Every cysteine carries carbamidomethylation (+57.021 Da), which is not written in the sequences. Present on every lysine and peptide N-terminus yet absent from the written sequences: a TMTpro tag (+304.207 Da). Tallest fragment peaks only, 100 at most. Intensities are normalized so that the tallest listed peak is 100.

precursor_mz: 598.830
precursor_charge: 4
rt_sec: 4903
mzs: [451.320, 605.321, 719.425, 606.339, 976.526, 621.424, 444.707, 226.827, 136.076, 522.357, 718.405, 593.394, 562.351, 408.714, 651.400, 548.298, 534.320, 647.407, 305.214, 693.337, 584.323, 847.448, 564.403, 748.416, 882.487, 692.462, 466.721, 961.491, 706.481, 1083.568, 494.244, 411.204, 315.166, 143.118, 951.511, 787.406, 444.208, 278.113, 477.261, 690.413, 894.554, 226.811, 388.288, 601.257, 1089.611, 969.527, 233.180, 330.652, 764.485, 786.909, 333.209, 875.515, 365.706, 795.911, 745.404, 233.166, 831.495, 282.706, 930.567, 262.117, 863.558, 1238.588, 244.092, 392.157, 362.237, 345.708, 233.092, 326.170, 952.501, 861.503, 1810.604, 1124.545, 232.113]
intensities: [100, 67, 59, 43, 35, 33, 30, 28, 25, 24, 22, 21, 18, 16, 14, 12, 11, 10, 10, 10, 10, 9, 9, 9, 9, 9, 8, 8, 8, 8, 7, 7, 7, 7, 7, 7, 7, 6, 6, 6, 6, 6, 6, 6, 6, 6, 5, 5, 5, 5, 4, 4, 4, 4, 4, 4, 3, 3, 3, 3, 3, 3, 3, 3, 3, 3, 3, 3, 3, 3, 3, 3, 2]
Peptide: N[Deamidated]GAGIENYNFITTAGLK
Conf.: very strong, 98%
Competing matches: nothing close
PTMs: deamidation on N1
Monoisotopic mass: 2391.2931 Da
Bonds covered: 13 of 16
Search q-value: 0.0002
Measured neutral mass: 2391.291 Da
Ions assigned: y1 +K 451.320, y2 +L 564.403, y2²⁺ 282.706, y3 +G 621.424, y4 +A 692.462, y6 +TT 894.554, b2 +N[Deamidated]G 477.261, b3 +A 548.298, b4 +G 605.321, b5 +I 718.405, b6 +E 847.448, b7 +N 961.491, b8 +Y 1124.545, b9 +N 1238.588, a5 690.413, int(NYN) 392.157, imm(Y) 136.076, cleaved tag 305.214

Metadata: Proteins were cut into peptides with trypsin. MS used: Orbitrap Fusion Lumos.